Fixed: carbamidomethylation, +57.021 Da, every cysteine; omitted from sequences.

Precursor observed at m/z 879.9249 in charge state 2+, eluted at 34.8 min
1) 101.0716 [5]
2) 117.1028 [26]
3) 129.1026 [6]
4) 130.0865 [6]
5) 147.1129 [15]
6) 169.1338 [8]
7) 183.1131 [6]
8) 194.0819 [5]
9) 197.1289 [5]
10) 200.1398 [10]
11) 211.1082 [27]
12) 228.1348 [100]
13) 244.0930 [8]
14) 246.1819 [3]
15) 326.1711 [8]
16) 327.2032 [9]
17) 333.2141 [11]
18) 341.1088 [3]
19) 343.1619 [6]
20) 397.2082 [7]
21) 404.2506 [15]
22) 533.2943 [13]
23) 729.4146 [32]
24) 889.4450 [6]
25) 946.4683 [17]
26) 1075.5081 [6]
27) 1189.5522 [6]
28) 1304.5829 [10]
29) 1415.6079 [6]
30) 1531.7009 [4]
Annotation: [(147.1129, "y1 +K"), (246.1819, "y2 +V"), (333.2141, "y3 +S"), (404.2506, "y4 +A"), (533.2943, "y5 +E"), (729.4146, "y7 +PV"), (889.4450, "y8 +C"), (946.4683, "y9 +G"), (1075.5081, "y10 +E"), (1189.5522, "y11 +N"), (1304.5829, "y12 +D"), (1531.7009, "y14 +VQ"), (228.1348, "b2 +VQ"), (327.2032, "b3 +V"), (129.1026, "y1-H2O"), (130.0865, "y1-NH3"), (1415.6079, "y13-NH3"), (211.1082, "b2-NH3"), (200.1398, "a2"), (169.1338, "internal-PV-CO"), (197.1289, "internal-PV"), (244.0930, "internal-QD"), (326.1711, "internal-PVE"), (343.1619, "internal-VQD"), (397.2082, "internal-PVEA"), (101.0716, "immonium Q")]
Putative peptide: VQVQDNEGCPVEASVK (99%)
Explained intensity: 90%
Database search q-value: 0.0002
Protein match: Filamin A (FLNA, F7BH02)
Position in protein: 709-724

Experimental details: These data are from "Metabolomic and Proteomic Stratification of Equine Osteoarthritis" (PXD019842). The sample is from Equus caballus. Synovial fluid treated with hyaluronidase and filtered; native or ProteoMiner-depleted; trypsin (plus Lys-C for depleted) digestion; nanoLC Q Exactive, 60, 90 or 120 min gradients. Experimental condition: material: synovial fluid; extract: ProteoMiner depleted. Protease for the digest: trypsin. Data acquired on Q Exactive.